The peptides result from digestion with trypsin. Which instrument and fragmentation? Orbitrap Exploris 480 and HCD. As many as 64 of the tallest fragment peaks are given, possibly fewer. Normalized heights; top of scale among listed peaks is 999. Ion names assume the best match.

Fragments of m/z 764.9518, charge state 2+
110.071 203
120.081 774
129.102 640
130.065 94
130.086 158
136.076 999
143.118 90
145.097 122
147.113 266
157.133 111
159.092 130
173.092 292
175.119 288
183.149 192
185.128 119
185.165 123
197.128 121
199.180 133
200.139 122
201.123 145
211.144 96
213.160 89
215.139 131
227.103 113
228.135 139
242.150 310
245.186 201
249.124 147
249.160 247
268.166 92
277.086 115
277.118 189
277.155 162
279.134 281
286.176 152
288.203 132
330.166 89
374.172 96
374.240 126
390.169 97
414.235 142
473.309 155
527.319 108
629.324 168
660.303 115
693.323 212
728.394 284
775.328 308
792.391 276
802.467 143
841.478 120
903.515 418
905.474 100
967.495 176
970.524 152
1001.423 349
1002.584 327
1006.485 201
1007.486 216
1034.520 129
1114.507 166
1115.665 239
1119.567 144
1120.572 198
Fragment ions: y1-H2O 129.102, y1-NH3 130.086, a2 145.097, y1 147.113, b2 173.092, b3-H2O 268.166, b3 286.176, int. SEI 330.166, y3 374.240, b4 414.235, y4 473.309, b5 527.319, y7 802.467, y8 903.515, y9 1002.584, y10 1115.665
Suggested sequence: TALQLVTSEIVQVK
Certainty: 0.99
Mods: none
Monoisotopic mass: 1527.8872 Da
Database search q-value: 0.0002
Observed mass: 1527.889 Da
Specificity: one end was not made by the enzyme
Residues the ladder does not order: T1-A2, S8-I10, Q12-V13